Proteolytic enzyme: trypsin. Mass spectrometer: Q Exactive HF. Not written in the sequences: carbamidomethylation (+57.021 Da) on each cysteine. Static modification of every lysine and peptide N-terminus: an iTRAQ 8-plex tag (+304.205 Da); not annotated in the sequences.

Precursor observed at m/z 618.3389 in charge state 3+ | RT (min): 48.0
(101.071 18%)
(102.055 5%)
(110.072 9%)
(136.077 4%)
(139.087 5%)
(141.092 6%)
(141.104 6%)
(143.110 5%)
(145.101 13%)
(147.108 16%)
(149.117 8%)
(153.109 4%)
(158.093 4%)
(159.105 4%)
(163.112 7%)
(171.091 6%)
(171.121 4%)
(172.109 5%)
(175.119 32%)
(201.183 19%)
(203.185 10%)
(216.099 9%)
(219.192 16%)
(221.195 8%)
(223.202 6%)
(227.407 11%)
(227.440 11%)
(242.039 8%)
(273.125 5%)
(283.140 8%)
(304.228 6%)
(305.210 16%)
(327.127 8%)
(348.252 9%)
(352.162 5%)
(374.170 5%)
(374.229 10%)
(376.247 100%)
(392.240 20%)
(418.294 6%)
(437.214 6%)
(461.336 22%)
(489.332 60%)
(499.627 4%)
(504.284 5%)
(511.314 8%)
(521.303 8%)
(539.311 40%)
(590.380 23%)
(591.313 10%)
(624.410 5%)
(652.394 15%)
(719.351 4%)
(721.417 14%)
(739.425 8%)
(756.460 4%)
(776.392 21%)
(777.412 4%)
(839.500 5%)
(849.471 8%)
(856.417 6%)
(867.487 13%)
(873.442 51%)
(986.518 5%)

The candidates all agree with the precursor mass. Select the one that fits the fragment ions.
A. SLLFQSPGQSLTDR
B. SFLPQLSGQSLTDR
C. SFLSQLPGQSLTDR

The answer is C. Matching the b and y ions to the spectrum gives 6 for A, 7 for B and 11 for C.

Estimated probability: 0.99
Peak labels: [(873.442, "y8"), (539.311, "b2"), (175.119, "y1"), (776.392, "y7"), (392.240, "b1"), (101.071, "immonium Q"), (305.210, "tag ion"), (652.394, "b3"), (721.417, "b4-H2O"), (867.487, "b5"), (591.313, "y5"), (739.425, "b4"), (849.471, "b5-H2O"), (511.314, "a2"), (283.140, "internal PGQ"), (521.303, "b2-H2O"), (856.417, "y8-NH3"), (374.170, "y3-NH3"), (624.410, "a3"), (986.518, "y9"), (504.284, "y4"), (273.125, "y2-NH3"), (158.093, "y1-NH3")]